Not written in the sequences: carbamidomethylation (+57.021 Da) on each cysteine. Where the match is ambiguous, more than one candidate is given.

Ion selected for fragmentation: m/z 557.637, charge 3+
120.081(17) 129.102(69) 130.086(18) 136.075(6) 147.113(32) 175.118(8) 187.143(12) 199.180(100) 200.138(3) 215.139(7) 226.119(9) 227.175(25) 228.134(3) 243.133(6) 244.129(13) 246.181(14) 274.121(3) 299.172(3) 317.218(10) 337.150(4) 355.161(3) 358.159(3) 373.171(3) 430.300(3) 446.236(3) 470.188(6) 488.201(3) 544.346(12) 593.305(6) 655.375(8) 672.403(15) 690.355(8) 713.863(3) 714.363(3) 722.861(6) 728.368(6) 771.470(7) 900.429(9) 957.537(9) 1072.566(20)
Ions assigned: y1-H2O = 129.10, y1-NH3 = 130.09, y1 = 147.11, a2 = 199.18, int. VQ-CO = 200.14, int. LE-CO = 215.14, b2 = 227.18, int. VQ = 228.13, int. LE = 243.13, int. DK = 244.13, y2 = 246.18, int. NLA = 299.17, y3 = 317.22, int. EDK-H2O = 355.16, int. LED = 358.16, int. EDK = 373.17, y4 = 430.30, int. EDKN(+0.98) = 488.20, y5 = 544.35, y6-NH3 = 655.38, y6 = 672.40, y13-H2O++ = 713.86, b6 = 714.36, y13++ = 722.86, y7 = 771.47, b8 = 900.43, y9 = 957.54, y10 = 1072.57
Putative IDs:
1. LLEDKN(+0.98)GEVQNLAVK [98%]
Formula: C72H123N19O26 | Theoretical neutral mass: 1669.8887 Da | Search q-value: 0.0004 | Observed mass: 1669.889 Da

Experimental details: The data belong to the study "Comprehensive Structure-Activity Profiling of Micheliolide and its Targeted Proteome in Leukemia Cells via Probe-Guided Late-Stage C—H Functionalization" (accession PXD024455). Biological source: Homo sapiens. Recorded for this sample: strain: M9-ENL1; material: cell lysate; extract: neutravidin pull-down with biotinylated micheliolide probe. Cleavage enzyme: trypsin. Instrument: Q Exactive Plus (fragmentation by HCD).